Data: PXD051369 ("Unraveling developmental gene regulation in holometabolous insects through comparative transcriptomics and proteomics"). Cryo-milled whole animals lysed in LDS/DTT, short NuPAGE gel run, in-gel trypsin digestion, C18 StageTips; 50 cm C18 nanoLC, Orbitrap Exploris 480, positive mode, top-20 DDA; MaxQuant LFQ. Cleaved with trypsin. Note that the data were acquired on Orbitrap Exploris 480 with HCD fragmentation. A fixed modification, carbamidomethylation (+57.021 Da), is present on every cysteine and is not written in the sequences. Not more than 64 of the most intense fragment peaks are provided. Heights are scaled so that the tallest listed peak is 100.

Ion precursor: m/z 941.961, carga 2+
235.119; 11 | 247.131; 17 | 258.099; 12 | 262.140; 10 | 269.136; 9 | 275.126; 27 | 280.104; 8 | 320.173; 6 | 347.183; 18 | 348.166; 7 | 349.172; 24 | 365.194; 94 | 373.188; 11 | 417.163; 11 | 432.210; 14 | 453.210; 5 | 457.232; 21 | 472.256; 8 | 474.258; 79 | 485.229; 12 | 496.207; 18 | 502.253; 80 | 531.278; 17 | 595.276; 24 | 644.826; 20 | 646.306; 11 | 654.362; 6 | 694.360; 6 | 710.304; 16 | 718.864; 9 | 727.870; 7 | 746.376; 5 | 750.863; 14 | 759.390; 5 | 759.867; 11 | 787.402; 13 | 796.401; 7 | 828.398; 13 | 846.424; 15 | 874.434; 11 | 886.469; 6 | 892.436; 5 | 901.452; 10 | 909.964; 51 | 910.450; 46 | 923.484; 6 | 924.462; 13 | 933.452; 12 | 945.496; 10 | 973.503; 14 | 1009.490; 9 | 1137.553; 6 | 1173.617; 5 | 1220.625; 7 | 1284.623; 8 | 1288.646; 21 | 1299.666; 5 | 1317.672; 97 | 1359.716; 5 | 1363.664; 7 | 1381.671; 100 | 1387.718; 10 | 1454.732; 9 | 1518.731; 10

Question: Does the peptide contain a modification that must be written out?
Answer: Yes, the peptide has oxidation on M13.

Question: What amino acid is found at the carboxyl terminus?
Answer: Lysine (K)

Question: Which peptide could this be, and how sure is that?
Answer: LNHHPFQVSIDVM[+15.9949]SDK - 99%

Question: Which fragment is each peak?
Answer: {"235.12": "internal HP", "247.13": "internal HH-CO", "262.14": "y2+", "275.13": "internal HH", "347.18": "b3-H2O+", "348.17": "b3-NH3+", "349.17": "y3+", "365.19": "b3+", "373.19": "internal PFQ", "432.21": "y4-CH4SO+", "472.26": "internal PFQV", "474.26": "a4+", "485.23": "b4-NH3+", "496.21": "y4+", "502.25": "b4+", "531.28": "y5-CH4SO+", "595.28": "y5+", "644.83": "b11++", "646.31": "y6-CH4SO+", "694.36": "b12++", "710.30": "y6+", "727.87": "y13-CH4SO++", "746.38": "b6+", "750.86": "y13-H2O++", "759.39": "y7-CH4SO+", "759.87": "y13++", "796.40": "y14-CH4SO++", "828.40": "y14++", "846.42": "y8-CH4SO+", "874.43": "b7+", "909.96": "prec-CH4SO++", "933.45": "prec-NH3++", "945.50": "y9-CH4SO+", "973.50": "b8+", "1009.49": "y9+", "1137.55": "y10+", "1173.62": "b10+", "1220.63": "y11-CH4SO+", "1284.62": "y11+", "1288.65": "b11+", "1317.67": "y12-CH4SO+", "1359.72": "a12+", "1363.66": "y12-H2O+", "1381.67": "y12+", "1387.72": "b12+", "1454.73": "y13-CH4SO+", "1518.73": "y13+"}